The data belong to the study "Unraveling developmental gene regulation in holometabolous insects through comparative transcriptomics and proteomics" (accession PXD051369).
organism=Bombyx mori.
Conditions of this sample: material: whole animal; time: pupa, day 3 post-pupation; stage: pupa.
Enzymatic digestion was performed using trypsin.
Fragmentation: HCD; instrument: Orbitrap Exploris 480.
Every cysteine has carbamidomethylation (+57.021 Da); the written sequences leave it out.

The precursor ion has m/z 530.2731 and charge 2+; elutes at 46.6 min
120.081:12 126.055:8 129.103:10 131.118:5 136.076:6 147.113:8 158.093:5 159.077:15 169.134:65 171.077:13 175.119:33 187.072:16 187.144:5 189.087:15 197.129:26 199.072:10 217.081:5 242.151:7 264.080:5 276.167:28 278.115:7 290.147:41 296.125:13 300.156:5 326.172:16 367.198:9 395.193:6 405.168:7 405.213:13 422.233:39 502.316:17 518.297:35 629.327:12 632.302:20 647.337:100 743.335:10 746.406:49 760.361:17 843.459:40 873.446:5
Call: ESPVEIETR
Certainty: 0.90
Close rivals: none close
Mods: none | Elemental formula: C44H74N12O18 | Monoisotopic mass: 1058.5244 Da | Error: +6.8 ppm | Organism: Bombyx mori | Precursor neutral mass: 1058.532 Da
Identified fragments:
| m/z | ion |
|---|---|
| 158.093 | y1-NH3 |
| 169.134 | int PV-CO |
| 175.119 | y1 |
| 189.087 | a2 |
| 197.129 | int PV |
| 199.072 | b2-H2O |
| 217.081 | b2 |
| 276.167 | y2 |
| 296.125 | b3-H2O |
| 326.172 | int PVE |
| 395.193 | b4-H2O |
| 405.213 | y3 |
| 422.233 | y7 2+ |
| 518.297 | y4 |
| 629.327 | y5-H2O |
| 647.337 | y5 |
| 746.406 | y6 |
| 843.459 | y7 |